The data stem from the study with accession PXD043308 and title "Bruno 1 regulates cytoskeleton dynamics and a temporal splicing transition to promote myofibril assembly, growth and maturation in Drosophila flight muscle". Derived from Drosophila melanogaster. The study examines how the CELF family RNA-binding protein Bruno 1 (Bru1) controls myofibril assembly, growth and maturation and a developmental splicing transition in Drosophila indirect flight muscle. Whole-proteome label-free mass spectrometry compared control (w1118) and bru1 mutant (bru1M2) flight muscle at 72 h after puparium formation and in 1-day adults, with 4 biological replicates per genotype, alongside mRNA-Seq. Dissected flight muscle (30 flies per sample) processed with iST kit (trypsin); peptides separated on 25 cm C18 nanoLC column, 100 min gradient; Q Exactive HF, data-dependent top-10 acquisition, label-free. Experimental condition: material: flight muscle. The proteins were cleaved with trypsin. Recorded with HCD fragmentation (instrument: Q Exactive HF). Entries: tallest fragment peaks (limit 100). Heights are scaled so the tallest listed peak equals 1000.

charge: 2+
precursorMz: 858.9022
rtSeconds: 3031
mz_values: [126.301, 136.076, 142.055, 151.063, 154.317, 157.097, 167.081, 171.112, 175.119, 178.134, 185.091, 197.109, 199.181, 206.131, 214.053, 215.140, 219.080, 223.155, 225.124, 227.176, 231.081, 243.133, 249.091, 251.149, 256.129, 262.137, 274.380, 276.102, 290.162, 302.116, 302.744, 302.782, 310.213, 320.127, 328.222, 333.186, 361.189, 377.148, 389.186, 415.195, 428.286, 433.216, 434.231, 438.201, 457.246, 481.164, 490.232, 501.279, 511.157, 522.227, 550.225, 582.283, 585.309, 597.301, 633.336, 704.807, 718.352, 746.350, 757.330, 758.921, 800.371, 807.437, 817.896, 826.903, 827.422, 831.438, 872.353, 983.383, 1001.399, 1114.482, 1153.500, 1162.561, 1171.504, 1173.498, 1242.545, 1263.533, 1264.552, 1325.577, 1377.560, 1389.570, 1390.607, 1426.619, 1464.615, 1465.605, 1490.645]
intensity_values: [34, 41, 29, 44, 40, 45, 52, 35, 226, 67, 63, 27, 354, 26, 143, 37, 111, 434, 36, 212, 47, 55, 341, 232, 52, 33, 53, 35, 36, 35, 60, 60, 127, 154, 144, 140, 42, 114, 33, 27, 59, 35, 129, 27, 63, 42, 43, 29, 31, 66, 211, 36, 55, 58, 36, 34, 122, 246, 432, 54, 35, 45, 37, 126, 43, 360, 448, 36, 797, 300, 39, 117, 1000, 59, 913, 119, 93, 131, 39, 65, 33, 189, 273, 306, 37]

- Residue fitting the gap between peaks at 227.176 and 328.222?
  Gap 101.046: threonine (T), residue mass 101.048.

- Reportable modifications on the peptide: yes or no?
  Yes. Present: oxidation on M4 and carbamidomethylation on C10.

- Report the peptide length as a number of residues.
  15 residues.

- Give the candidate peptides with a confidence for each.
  {"LLTM(+15.99)AGIEDC(+57.02)YTSAR": "confident"}

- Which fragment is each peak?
  - 175.119: y1
- 333.186: y3
- 434.231: y4
- 597.301: y5
- 757.330: y6
- 872.353: y7
- 1001.399: y8
- 1114.482: y9
- 1171.504: y10
- 1242.545: y11
- 1389.570: y12
- 1490.645: y13
- 227.176: b2
- 328.222: b3
- 983.383: y8-H2O
- 1153.500: y10-H2O
- 1325.577: y12-CH4SO
- 1426.619: y13-CH4SO
- 310.213: b3-H2O
- 457.246: b4-H2O
- 585.309: b6-H2O
- 827.422: b8-H2O
- 199.181: a2
- 826.903: precursor-CH4SO++
- 171.112: int. GI
- 215.140: int. LT
- 219.080: int. M(+15.99)A
- 225.124: int. IE-H2O
- 231.081: int. TM(+15.99)-H2O
- 243.133: int. IE
- 249.091: int. TM(+15.99)
- 276.102: int. M(+15.99)AG
- 302.116: int. TM(+15.99)A-H2O
- 320.127: int. TM(+15.99)A
- 377.148: int. TM(+15.99)AG
- 389.186: int. M(+15.99)AGI
- 136.076: imm(Y)

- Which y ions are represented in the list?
  y1, y3, y4, y5, y6, y7, y8, y9, y10, y11, y12 and y13.

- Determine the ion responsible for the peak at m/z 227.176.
  The ion b2 accounts for m/z 227.176: the first 2 residues (LL), charge 1+.

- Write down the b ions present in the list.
  b2 and b3.

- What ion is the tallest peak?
  The peak at m/z 1171.504 is the ion y10, which here means the last 10 residues (GIEDCYTSAR), charge 1+.